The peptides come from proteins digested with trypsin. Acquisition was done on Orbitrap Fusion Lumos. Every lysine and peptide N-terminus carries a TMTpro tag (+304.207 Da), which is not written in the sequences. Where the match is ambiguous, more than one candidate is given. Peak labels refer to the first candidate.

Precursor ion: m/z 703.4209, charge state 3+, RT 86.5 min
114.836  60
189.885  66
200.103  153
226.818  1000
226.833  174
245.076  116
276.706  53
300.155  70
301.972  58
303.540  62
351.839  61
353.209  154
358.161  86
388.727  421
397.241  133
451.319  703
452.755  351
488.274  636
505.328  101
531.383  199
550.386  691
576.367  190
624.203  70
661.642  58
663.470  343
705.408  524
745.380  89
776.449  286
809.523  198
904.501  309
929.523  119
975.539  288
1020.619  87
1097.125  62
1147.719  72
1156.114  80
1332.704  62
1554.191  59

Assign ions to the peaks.
y1 +K (451.319), y2 +V (550.386), y3 +L (663.470), y6 +DEL (1020.619), b2 +TV (505.328), b3 +A (576.367), b4 +Q[Deamidated] (705.408), b5 +A (776.449), b6 +Q (904.501), b7 +A (975.539), b10 +LDE (1332.704), internal-AQ (200.103), internal-DE (245.076), internal-VAQ[Deamidated] (300.155), internal-LDE (358.161)

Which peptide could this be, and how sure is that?
- TVAQ[Deamidated]AQALDELLVK (almost certain)

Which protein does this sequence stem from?
Adenylate kinase (adk, P61115), residues 87 to 100.

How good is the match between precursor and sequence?
The m/z calculates to 703.4201, so the error is +1.1 ppm.

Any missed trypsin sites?
Missed cleavages: none.